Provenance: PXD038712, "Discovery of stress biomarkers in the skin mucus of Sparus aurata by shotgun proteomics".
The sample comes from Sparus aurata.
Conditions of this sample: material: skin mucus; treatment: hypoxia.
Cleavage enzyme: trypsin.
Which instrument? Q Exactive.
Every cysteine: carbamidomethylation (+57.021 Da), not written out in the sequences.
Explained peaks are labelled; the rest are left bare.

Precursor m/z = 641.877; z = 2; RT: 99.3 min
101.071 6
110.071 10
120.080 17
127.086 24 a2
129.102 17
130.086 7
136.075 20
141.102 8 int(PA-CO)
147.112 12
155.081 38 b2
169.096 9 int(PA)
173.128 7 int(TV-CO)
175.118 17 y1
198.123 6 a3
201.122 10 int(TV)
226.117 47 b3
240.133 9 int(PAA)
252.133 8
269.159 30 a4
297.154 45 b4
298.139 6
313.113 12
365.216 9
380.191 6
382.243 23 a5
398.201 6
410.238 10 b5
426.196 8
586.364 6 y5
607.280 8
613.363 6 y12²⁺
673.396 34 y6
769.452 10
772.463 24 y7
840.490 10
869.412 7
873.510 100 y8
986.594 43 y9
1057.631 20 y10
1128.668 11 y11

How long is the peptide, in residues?
The peptide is 13 residues long.

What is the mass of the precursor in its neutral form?
The calculation (m/z − 1.00728) × 2 returns 1281.739 Da.

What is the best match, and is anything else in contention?
GPAAITVSNILAR [firm, 99%]